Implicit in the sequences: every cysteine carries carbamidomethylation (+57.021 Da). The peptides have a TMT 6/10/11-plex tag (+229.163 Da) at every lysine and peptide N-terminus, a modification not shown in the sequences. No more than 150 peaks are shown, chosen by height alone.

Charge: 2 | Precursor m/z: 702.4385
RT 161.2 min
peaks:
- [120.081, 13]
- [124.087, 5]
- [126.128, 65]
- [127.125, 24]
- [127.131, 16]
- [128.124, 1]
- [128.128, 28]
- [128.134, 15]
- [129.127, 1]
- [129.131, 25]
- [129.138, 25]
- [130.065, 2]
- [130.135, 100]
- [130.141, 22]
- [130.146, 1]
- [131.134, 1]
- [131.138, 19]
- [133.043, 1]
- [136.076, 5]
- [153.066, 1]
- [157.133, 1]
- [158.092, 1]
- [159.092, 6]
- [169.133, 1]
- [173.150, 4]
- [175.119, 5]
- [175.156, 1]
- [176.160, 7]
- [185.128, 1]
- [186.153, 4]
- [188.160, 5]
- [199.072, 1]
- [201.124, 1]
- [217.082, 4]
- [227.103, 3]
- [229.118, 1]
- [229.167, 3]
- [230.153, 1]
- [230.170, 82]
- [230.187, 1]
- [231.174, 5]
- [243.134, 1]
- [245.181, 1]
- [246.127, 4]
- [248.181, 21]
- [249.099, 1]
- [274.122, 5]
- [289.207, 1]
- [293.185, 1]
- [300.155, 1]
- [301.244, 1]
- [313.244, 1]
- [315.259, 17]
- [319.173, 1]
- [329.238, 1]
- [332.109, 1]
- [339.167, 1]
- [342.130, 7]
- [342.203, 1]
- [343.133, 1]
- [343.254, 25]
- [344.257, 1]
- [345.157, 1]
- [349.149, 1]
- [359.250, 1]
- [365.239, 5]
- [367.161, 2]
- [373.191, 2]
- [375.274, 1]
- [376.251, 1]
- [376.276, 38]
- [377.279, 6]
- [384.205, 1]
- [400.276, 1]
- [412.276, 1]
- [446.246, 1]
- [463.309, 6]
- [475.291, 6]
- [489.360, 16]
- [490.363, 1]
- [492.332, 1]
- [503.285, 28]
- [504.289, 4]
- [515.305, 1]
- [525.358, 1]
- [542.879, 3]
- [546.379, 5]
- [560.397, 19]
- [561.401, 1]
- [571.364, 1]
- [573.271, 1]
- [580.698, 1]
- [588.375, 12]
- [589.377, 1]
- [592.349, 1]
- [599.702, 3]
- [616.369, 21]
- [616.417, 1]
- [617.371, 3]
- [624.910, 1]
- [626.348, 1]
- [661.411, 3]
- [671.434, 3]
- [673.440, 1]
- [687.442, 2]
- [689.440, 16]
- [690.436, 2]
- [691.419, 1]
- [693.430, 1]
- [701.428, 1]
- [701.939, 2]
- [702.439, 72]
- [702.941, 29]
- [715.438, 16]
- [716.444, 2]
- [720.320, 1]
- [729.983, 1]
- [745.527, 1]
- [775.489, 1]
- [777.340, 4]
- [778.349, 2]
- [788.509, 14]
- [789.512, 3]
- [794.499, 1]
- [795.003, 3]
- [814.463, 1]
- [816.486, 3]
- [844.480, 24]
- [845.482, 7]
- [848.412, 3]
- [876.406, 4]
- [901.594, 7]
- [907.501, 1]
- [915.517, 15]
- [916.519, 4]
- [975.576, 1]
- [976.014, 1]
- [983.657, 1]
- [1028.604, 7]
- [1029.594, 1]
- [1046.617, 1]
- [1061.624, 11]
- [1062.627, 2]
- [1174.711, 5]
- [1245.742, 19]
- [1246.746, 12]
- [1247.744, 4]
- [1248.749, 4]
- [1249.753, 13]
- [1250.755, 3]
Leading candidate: LCIVEALK
P(correct): 99%
Modifications: only the fixed ones
Molecular formula: C58[13C]8H116N12[15N]2O16S
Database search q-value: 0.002
Protein match: CD2-associated protein (CD2AP, Q9Y5K6)
Location: 594-601
Taxon: Homo sapiens
Peptide ends: one end was not made by the enzyme
Residues the ladder does not order: none
Labelled peaks: 126.128 = reporter ion; 127.125 = reporter ion; 127.131 = reporter ion; 128.124 = reporter ion; 128.128 = reporter ion; 128.134 = reporter ion; 129.127 = reporter ion; 129.131 = reporter ion; 129.138 = reporter ion; 130.135 = reporter ion; 130.141 = reporter ion; 130.146 = reporter ion; 131.134 = reporter ion; 131.138 = reporter ion; 133.043 = C(cam) immonium; 157.133 = AL-28 internal; 185.128 = AL internal; 201.124 = VE-28 internal; 229.118 = VE internal; 230.170 = intact tag; 231.174 = intact tag isotope; 246.127 = CI-28 internal; 274.122 = CI internal; 300.155 = VEA internal; 315.259 = a1; 342.203 = IVE internal; 343.254 = b1; 344.257 = b1 isotope; 359.250 = y1-17; 373.191 = CIV internal; 376.276 = y1; 377.279 = y1 isotope; 475.291 = a2; 489.360 = y2; 490.363 = y2 isotope; 503.285 = b2; 504.289 = b2 isotope; 560.397 = y3; 561.401 = y3 isotope; 588.375 = a3; 589.377 = a3 isotope; 616.369 = b3; 617.371 = b3 isotope; 671.434 = y4-18; 687.442 = a4; 689.440 = y4; 693.430 = p-18^2+; 702.439 = p^2+; 702.941 = p^2+ isotope; 715.438 = b4; 716.444 = b4 isotope; 788.509 = y5; 789.512 = y5 isotope; 816.486 = a5; 844.480 = b5; 845.482 = b5 isotope; 901.594 = y6; 915.517 = b6; 916.519 = b6 isotope; 1028.604 = b7; 1061.624 = y7; 1062.627 = y7 isotope

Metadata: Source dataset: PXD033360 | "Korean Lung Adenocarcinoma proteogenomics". This sample is of Homo sapiens origin. Experimental condition: material: lung tissue; clinical group: never-smoker lung adenocarcinoma without EGFR or ALK alteration; extract: tryptic peptides, high-pH reversed-phase fraction, global proteome; fraction: 23. Proteins were cut into peptides with trypsin. The measurements used Q Exactive as the mass spectrometer and HCD for fragmentation.